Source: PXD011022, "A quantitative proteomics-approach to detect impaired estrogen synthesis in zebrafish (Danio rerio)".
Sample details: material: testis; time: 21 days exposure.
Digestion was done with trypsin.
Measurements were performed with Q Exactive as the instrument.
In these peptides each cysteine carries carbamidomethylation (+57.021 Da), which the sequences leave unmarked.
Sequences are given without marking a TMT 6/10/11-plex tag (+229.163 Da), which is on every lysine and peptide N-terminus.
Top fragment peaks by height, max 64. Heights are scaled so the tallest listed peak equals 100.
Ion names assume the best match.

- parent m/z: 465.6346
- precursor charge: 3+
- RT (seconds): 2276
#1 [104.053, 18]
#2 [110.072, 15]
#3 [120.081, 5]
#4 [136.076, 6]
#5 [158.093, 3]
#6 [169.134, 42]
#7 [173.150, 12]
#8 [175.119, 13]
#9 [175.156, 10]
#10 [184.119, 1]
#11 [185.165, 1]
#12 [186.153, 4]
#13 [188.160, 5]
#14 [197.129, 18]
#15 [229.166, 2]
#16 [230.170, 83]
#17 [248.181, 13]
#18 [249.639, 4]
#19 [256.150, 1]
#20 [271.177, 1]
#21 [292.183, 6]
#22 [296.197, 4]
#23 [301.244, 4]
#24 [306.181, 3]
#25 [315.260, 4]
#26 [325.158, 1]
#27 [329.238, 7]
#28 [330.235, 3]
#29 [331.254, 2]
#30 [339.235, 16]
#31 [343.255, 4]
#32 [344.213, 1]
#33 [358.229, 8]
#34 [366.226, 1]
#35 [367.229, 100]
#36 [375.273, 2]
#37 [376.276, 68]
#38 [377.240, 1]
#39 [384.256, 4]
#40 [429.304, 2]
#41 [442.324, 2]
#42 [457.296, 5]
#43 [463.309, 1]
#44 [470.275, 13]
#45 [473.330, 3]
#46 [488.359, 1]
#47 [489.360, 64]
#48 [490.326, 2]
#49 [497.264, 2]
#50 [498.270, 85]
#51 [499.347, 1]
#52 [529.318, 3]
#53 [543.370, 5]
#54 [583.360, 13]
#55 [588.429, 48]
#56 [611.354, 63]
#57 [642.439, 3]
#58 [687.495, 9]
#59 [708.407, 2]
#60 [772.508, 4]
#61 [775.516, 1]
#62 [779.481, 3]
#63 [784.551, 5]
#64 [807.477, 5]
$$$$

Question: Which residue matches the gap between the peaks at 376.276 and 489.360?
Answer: The difference is 113.084, which corresponds to leucine or isoleucine (L/I), residue mass 113.084.

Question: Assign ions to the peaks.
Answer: 376.276 is y1+, 489.360 is y2+, 588.429 is y3+, 687.495 is y4+, 784.551 is y5+, 367.229 is b1+, 184.119 is b1++, 498.270 is b2+, 249.639 is b2++, 611.354 is b3+, 306.181 is b3++, 708.407 is b4+, 807.477 is b5+, 339.235 is a1+, 470.275 is a2+, 583.360 is a3+, 779.481 is a5+, 169.134 is internal PV-CO, 197.129 is internal PV, 296.197 is internal PVV, 104.053 is immonium M, 110.072 is immonium H, 230.170 is tag ion

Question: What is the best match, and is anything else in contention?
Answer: HMLPVVLK
ID confidence: 0.99

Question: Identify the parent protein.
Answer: Protein phosphatase 2 (Formerly 2A), regulatory subunit A, beta isoform (ppp2r1bb, Q642H5), residues 520 to 527; the same sequence is also encoded elsewhere (other genes: 1).